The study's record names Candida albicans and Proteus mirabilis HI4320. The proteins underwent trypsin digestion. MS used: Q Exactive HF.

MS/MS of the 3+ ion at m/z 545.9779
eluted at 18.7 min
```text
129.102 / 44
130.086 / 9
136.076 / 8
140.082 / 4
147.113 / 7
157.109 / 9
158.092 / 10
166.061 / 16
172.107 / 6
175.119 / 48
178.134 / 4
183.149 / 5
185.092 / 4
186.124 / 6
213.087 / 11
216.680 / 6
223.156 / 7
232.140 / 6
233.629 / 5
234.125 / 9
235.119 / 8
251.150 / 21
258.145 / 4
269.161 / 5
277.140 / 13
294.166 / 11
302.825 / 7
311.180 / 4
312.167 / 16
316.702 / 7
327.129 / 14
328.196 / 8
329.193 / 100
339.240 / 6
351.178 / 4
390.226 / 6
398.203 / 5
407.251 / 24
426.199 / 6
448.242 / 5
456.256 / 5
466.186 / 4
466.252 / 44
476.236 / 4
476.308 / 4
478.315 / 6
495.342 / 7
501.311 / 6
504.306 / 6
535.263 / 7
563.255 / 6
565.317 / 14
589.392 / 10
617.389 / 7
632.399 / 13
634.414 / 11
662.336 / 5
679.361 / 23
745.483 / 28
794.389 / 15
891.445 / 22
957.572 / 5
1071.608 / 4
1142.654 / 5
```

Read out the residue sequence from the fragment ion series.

In neutral form, the 3+ precursor at m/z 545.9779 has a mass of 1634.912 Da.

Reading from the C-terminal end, the y series starts at water plus a proton (19.018):
y1 175.119: +156.101 = R
y2 232.140: +57.021 = G
y3 329.193: +97.053 = P
y4 466.252: +137.059 = H
y5 565.317: +99.065 = V
y6 679.361: +114.044 = N
y7 794.389: +115.028 = D
y8 891.445: +97.056 = P
Interval from the last y ion to the full peptide (MH+): 744.47 = a stretch that the mass alone does not identify

b ladder, starting at 1.007 for a proton, read from the N-terminus:
b2 251.150: +250.143 = a gap (could be H + L/I, in either order)
b3 407.251: +156.101 = R
b4 504.306: +97.055 = P
b5 617.389: +113.083 = L/I
b6 745.483: +128.094 = K
b(n) 1071.608: +326.125 = a gap consistent with Y + Y

These singly charged ions give only part of the sequence: [250.143]RPLKPDNVHPGR. Mass does not tell L from I, so L stands for either.

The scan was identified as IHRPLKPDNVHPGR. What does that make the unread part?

Gap 250.143 -> IH (250.143)
Calculated mass 1634.912 Da; observed 1634.912 Da.

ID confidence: 99%
Annotation:
175.12 y1
232.14 y2
329.19 y3
466.25 y4
233.63 y4++
565.32 y5
679.36 y6
794.39 y7
891.45 y8
251.15 b2
407.25 b3
504.31 b4
617.39 b5
745.48 b6
1071.61 b9
157.11 y1-H2O
158.09 y1-NH3
311.18 y3-H2O
312.17 y3-NH3
448.24 y4-H2O
662.34 y6-NH3
390.23 b3-NH3
223.16 a2
476.31 a4
589.39 a5
185.09 int PD-CO
213.09 int PD
235.12 int HP
294.17 int HR
327.13 int PDN
339.24 int PLK
351.18 int NVH
426.20 int PDNV
495.34 int RPLK
563.26 int PDNVH